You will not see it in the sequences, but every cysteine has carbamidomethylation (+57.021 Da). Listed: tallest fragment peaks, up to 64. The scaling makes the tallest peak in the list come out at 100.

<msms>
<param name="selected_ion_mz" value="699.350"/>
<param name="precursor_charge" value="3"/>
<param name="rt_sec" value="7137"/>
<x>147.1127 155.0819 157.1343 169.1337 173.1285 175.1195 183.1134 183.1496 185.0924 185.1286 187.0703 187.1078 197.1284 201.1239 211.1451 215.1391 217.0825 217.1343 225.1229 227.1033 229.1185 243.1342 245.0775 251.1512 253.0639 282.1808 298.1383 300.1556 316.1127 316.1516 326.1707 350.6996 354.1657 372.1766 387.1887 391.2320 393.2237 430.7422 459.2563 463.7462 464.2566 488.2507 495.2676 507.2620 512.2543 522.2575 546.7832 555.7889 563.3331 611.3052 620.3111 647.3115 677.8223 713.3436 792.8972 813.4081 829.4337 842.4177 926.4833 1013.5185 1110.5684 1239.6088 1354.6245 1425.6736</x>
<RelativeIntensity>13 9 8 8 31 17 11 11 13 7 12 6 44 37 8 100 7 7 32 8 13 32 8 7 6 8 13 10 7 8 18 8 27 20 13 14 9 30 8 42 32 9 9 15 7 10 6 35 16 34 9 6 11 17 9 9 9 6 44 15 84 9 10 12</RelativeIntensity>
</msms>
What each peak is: y1 at 175.1195 | y3 at 393.2237 | y4 at 464.2566 | y5 at 563.3331 | y6++ at 350.6996 | y7 at 829.4337 | y8 at 926.4833 | y8++ at 463.7462 | y9 at 1013.5185 | y9++ at 507.2620 | y10 at 1110.5684 | y10++ at 555.7889 | y11 at 1239.6088 | y11++ at 620.3111 | y12 at 1354.6245 | y12++ at 677.8223 | y13 at 1425.6736 | y13++ at 713.3436 | y15++ at 813.4081 | b2 at 243.1342 | b3 at 372.1766 | y10-H2O++ at 546.7832 | y11-H2O++ at 611.3052 | b2-H2O at 225.1229 | b3-H2O at 354.1657 | a2 at 215.1391 | LA-CO internal at 157.1343 | SL-CO internal at 173.1285 | SL-H2O internal at 183.1134 | PS internal at 185.0924 | LA internal at 185.1286 | AD internal at 187.0703 | VS internal at 187.1078 | SL internal at 201.1239 | DE-CO internal at 217.0825 | EP internal at 227.1033 | EV internal at 229.1185 | DE internal at 245.0775 | EVS-H2O internal at 298.1383 | LAD internal at 300.1556 | ADE internal at 316.1127 | EVS internal at 316.1516 | SLAD internal at 387.1887 | PSPEHV internal at 647.3115
What it could be:
1. EIEVSLADEPSPEHVAAFR, 99%
Theoretical neutral mass: 2095.0222 Da
Cleavages seen: 15 of 18
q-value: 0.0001
Source protein: Spectrin beta chain (sma-1, G5EFW3)
Taxon: Caenorhabditis elegans
Measured neutral mass: 2095.028 Da
Residues whose order the peaks leave open: E1-I2, S5-L6, A17-F18

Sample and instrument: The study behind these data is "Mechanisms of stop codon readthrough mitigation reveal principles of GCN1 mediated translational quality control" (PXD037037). Species in the dataset: Caenorhabditis elegans and Homo sapiens. Protease: trypsin. Fragmentation was carried out by HCD, with Q Exactive HF as the instrument.